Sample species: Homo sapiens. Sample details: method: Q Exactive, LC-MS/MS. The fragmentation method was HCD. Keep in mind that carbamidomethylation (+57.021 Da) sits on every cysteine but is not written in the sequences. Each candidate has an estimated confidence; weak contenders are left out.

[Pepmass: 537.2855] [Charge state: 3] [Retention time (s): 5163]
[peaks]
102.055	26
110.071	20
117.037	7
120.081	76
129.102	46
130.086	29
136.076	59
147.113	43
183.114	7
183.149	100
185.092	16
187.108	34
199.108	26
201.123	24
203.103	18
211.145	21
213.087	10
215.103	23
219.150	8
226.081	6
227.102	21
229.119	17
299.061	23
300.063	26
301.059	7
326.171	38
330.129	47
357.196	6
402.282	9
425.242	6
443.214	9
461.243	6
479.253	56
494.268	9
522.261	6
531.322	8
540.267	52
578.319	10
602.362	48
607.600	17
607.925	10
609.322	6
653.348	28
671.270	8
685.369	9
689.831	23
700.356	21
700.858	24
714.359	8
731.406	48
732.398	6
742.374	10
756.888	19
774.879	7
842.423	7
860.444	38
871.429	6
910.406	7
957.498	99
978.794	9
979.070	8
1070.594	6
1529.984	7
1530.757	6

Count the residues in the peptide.
It contains 14 residues.

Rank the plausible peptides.
PIDVDLPEEAERVK - 99%

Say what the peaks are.
102.055  imm. E
129.102  y1-H2O
130.086  y1-NH3
147.113  y1
183.149  a2
187.108  int. DV-CO
199.108  int. PE-CO
201.123  int. ID-CO
211.145  b2
215.103  int. DV
227.102  int. PE
229.119  int. ID
326.171  b3
330.129  int. DVD
357.196  y6-H2O^2+
402.282  y3
425.242  b4
443.214  int. IDVD
479.253  y8^2+
522.261  b5-H2O
531.322  y4
540.267  b5
602.362  y5
653.348  b6
700.356  y12^2+
700.858  y12^2+ isotope
731.406  y6
732.398  b7-H2O
756.888  y13^2+
860.444  y7
957.498  y8
1070.594  y9

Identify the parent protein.
Protein PML (PML, P29590), residues 413 to 426.

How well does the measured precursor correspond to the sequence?
We calculate m/z 537.2859, so the error is -0.8 ppm.

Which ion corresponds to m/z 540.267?
The identity of the m/z 540.267 peak is b5: the first 5 residues (PIDVD), charge 1+.